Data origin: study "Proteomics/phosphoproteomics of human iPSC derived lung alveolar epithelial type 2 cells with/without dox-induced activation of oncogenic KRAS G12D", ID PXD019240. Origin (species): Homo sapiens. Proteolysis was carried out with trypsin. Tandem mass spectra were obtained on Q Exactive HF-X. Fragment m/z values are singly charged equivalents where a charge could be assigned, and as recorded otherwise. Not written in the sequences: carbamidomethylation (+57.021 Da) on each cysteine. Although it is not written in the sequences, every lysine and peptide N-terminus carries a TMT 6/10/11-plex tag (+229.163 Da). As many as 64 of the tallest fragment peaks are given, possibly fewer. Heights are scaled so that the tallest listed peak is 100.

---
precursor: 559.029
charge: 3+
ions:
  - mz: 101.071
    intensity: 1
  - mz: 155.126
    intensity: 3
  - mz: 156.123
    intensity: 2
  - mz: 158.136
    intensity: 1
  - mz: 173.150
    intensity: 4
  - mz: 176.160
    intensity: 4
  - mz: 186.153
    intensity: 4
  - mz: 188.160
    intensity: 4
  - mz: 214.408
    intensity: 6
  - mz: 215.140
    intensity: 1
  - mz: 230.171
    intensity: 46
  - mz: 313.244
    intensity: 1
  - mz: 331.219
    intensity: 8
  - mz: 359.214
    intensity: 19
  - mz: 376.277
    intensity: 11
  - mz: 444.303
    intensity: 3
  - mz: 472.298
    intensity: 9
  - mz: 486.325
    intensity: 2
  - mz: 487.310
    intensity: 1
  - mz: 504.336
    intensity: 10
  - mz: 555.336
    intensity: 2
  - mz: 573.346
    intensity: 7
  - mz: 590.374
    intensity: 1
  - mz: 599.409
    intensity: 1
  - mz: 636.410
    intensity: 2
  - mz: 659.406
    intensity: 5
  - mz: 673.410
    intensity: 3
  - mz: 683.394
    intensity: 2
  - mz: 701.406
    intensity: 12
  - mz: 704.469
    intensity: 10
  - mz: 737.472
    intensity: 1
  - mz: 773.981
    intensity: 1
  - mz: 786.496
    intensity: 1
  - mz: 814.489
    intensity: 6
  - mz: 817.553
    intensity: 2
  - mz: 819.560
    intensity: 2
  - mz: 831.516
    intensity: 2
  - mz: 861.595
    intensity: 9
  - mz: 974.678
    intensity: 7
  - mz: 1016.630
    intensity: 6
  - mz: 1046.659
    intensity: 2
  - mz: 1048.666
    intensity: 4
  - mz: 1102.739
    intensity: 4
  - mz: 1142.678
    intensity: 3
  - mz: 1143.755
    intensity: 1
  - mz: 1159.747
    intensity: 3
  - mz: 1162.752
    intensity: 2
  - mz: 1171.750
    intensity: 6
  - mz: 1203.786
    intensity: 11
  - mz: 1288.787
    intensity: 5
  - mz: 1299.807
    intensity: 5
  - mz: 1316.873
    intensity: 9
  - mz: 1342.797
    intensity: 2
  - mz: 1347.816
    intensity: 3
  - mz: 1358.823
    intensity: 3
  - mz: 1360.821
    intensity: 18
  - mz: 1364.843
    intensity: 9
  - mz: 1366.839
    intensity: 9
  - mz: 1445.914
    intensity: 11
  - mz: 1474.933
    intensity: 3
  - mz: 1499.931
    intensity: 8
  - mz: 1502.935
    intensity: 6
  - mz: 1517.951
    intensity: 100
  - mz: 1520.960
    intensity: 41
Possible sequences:
  ELTQIKQK (0.99)
Formula: C67[13C]12H138N15[15N]3O20
Stretches of unproven order: none
Identified fragments: 230.171: whole tag, 359.214: b(1), 701.406: b(4), 376.277: y(1), 1203.786: y(6), 504.336: y(2), 861.595: y(3), 1316.873: y(7), 472.298: b(2), 331.219: a(1), 573.346: b(3), 974.678: y(4), 814.489: b(5), 1171.750: b(6), 1299.807: b(7), 1102.739: y(5), 673.410: a(4), 444.303: a(2), 683.394: b(4)-H2O, 555.336: b(3)-H2O, 486.325: y(2)-H2O, 487.310: y(2)-NH3, 1143.755: a(6), 786.496: a(5), 101.071: immonium Q, 599.409: int(QIK)